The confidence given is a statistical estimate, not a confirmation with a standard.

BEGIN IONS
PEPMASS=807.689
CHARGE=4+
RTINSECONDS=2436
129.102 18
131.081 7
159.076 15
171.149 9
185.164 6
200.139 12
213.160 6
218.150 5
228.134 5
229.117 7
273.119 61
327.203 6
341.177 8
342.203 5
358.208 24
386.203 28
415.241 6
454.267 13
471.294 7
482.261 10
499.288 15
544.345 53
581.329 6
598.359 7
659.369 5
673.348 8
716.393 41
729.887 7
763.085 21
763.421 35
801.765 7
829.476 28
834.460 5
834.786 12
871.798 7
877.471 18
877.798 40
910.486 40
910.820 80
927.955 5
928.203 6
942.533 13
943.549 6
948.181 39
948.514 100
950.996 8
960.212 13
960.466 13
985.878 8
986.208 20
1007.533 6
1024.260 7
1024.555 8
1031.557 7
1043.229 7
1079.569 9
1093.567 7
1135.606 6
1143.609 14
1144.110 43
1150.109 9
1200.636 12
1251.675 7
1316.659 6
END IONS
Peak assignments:
ion	m/z
y2	218.150
y5	544.345
y6	659.369
y7	716.393
y8	829.476
y8²⁺	415.241
y18²⁺	1031.557
y20³⁺	763.085
y22³⁺	834.460
y23³⁺	877.471
y24³⁺	910.486
y25³⁺	948.181
y26³⁺	985.878
b2	159.076
b3	273.119
b4	386.203
b5	499.288
b6	598.359
b19²⁺	1079.569
y1-H2O	129.102
y2-H2O	200.139
y20-NH3²⁺	1135.606
b5-NH3	482.261
b6-NH3	581.329
b13-H2O²⁺	729.887
a2	131.081
a4	358.208
a5	471.294
internal-LV-CO	185.164
internal-LV	213.160
internal-NI	228.134
internal-VE	229.117
internal-PTK	327.203
internal-LVE	342.203
y20³⁺+i	763.421
y22³⁺+i	834.786
y23³⁺+i	877.798
y24³⁺+i	910.820
y25³⁺+i	948.514
y26³⁺+i	986.208
Plausible peptides:
1) TGNILVEVDPKYFRPAEVEQLLGDPTKAK 0.99
Mods: none
Molecular formula: C146H235N37O45
Theoretical neutral mass: 3226.7238 Da
Share of listed intensity explained: 78%
Bonds covered: 14 of 28
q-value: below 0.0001
From protein: GDP-mannose 4,6-dehydratase (gmd, B2URI9)
Taxon: Akkermansia muciniphila

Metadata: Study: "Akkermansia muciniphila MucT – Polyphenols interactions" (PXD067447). The biological material was derived from Akkermansia muciniphila ATCC BAA-835. The sample: strain: MucT (ATCC BAA-835); material: cells; medium: basal medium; treatment: vehicle control; time: 12 h. The protein sample was treated with trypsin for digestion. Fragmentation by HCD; spectra measured on Orbitrap Exploris 480.